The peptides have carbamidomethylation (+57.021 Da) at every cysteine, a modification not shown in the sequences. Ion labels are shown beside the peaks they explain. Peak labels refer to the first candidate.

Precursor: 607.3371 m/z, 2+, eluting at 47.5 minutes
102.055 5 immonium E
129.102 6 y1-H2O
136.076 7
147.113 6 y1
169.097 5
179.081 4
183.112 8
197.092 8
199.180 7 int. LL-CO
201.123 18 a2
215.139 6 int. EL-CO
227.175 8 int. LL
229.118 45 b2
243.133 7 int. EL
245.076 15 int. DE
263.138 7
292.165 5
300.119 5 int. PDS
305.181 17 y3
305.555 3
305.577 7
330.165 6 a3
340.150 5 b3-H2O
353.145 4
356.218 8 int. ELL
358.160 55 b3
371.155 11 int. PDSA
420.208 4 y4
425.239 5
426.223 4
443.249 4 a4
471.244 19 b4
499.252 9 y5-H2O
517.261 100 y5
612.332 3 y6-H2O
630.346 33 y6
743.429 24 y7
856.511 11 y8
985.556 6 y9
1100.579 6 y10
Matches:
1. IDELLIPDSAK, 99%
Chemical formula: C54H92N12O19 | Cleavages seen: 9 of 10 | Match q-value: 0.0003 | Protein: Transforming growth factor-beta-induced protein ig-h3 (Tgfbi, P82198) | Protein positions: 367-377 | Protein's organism: Mus musculus | Measured neutral mass: 1212.660 Da

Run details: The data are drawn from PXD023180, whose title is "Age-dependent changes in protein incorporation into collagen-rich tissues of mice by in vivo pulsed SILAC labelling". The specimen is from Mus musculus. Bone/cartilage: DTT/IAA, 4 M GuHCl, trypsin; plasma and cryomilled skin: urea/SDS extraction, methanol/chloroform precipitation, trypsin; C18 SPE. Nano-LC (50 cm EASY-Spray, 60 min gradient) on Orbitrap Fusion Lumos or Q Exactive HF. Experimental condition: treatment: pulsed SILAC heavy lysine diet. Proteins were subjected to digestion with trypsin. The experiment used HCD for fragmentation.